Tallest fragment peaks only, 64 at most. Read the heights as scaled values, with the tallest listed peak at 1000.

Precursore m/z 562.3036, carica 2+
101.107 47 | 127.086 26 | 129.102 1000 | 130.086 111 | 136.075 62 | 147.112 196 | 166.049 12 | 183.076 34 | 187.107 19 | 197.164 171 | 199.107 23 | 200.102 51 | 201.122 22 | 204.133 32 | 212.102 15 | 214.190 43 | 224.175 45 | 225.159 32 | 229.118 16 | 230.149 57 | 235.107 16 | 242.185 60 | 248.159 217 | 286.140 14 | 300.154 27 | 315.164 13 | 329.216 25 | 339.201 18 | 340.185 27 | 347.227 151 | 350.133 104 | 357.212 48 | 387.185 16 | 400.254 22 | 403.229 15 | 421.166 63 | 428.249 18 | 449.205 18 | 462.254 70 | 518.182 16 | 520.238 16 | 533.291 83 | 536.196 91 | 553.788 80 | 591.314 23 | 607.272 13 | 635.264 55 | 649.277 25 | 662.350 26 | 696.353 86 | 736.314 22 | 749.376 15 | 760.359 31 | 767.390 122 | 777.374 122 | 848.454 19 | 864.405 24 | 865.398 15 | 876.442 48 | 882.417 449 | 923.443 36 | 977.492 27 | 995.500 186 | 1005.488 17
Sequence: KIN[+0.9840]AYADVTK
Posterior probability: 99%
Not ruled out: -
Modifications: deamidation on N3; Elemental formula: C50H82N12O17; Mass error: +0.5 ppm; Explained intensity: 82%; Cleavages seen: 9 of 9; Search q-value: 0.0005; Taxon: Dictyostelium discoideum; Observed mass: 1122.593 Da; Order taken from the database: none
Ion assignments:
| m/z | ion |
|---|---|
| 147.112 | y1 |
| 248.159 | y2 |
| 347.227 | y3 |
| 462.254 | y4 |
| 533.291 | y5 |
| 696.353 | y6 |
| 767.390 | y7 |
| 882.417 | y8 |
| 995.500 | y9 |
| 242.185 | b2 |
| 357.212 | b3 |
| 428.249 | b4 |
| 591.314 | b5 |
| 662.350 | b6 |
| 777.374 | b7 |
| 876.442 | b8 |
| 977.492 | b9 |
| 129.102 | y1-H2O |
| 130.086 | y1-NH3 |
| 230.149 | y2-H2O |
| 749.376 | y7-H2O |
| 864.405 | y8-H2O |
| 865.398 | y8-NH3 |
| 224.175 | b2-H2O |
| 225.159 | b2-NH3 |
| 339.201 | b3-H2O |
| 340.185 | b3-NH3 |
| 101.107 | a1 |
| 214.190 | a2 |
| 329.216 | a3 |
| 400.254 | a4 |
| 553.788 | p-NH3²⁺ |
| 201.122 | int. VT |
| 229.118 | int. IN[+0.9840] |
| 235.107 | int. AY |
| 286.140 | int. ADV |
| 300.154 | int. IN[+0.9840]A |
| 350.133 | int. N[+0.9840]AY |
| 387.185 | int. ADVT |
| 449.205 | int. YADV |
| 136.075 | Imm-Y |

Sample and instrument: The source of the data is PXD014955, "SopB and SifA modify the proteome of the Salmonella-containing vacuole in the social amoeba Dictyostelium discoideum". Species listed for the study: Dictyostelium discoideum and Salmonella enterica subsp. enterica serovar Typhimurium str. 14028S. The sample: fraction: gel slice 6. Peptides were produced with trypsin as the protease. Instrument: Q Exactive, HCD.